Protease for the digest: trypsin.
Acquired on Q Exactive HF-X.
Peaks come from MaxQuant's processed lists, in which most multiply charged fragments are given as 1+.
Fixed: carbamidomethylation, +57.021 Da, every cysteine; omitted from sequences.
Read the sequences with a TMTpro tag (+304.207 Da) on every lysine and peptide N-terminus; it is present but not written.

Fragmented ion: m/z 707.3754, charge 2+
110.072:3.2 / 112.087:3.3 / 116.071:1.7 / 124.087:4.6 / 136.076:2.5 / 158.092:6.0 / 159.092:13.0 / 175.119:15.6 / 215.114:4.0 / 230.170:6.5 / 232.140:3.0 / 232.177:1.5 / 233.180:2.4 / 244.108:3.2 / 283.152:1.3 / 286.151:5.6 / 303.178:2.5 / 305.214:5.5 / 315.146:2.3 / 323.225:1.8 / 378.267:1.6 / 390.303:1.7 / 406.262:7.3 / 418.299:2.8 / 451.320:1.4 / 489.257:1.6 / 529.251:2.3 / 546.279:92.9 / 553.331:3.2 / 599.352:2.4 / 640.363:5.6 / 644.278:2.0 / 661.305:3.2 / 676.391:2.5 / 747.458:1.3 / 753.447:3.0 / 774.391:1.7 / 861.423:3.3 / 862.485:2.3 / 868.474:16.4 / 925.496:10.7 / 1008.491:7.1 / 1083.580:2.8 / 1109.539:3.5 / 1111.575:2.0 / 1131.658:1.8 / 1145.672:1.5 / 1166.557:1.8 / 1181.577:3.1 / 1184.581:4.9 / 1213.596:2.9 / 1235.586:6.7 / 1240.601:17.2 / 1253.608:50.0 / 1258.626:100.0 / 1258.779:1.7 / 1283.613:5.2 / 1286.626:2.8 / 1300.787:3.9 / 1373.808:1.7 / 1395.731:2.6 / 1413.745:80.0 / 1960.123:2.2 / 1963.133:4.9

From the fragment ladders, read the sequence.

For precursor m/z 707.3754 and charge 2+: neutral mass 1412.736 Da.

With water plus a proton (19.018) as the starting point, the y ladder from the C-terminus reads:
y1 175.119: +156.101 = R
y2 232.140: +57.021 = G
y3 303.178: +71.038 = A
y4 489.257: +186.079 = W
y5 546.279: +57.022 = G
y6 661.305: +115.026 = D
y7 774.391: +113.086 = L/I
y8 861.423: +87.032 = S
y9 1008.491: +147.068 = F
From the last y ion up to MH+: 405.25 = T with the terminal +304.21

In the b series, reading runs from the N-terminus and begins at a proton (1.007):
b1 406.262: +405.255 = T with the terminal +304.21
b2 553.331: +147.069 = F
b3 640.363: +87.032 = S
b4 753.447: +113.084 = L/I
b5 868.474: +115.027 = D
b6 925.496: +57.022 = G
b7 1111.575: +186.079 = W
Gap from the last b ion to MH+ - H2O: 284.16 = a gap (could be Q + R, in either order)

The assignment is TFSLDGWAGR, and calculation gives its mass as 1412.737 Da. The steps do not tell L from I, so the letters chosen there are not shown by the ladders.

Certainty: 99%
Marked peaks:
  546.279 y5
  1413.745 prec
  868.474 b5
  175.119 y1
  159.092 imm W
  925.496 b6
  406.262 b1
  1008.491 y9
  158.092 y1-NH3
  640.363 b3
  286.151 y3-NH3
  305.214 tag ion
  215.114 y2-NH3
  112.087 imm R-NH3
  861.423 y8
  553.331 b2
  661.305 y6
  753.447 b4
  232.140 y2
  1083.580 a7
  303.178 y3
  529.251 y5-NH3
  315.146 internal GWA
  644.278 y6-NH3
  1111.575 b7
  774.391 y7
  489.257 y4
  378.267 a1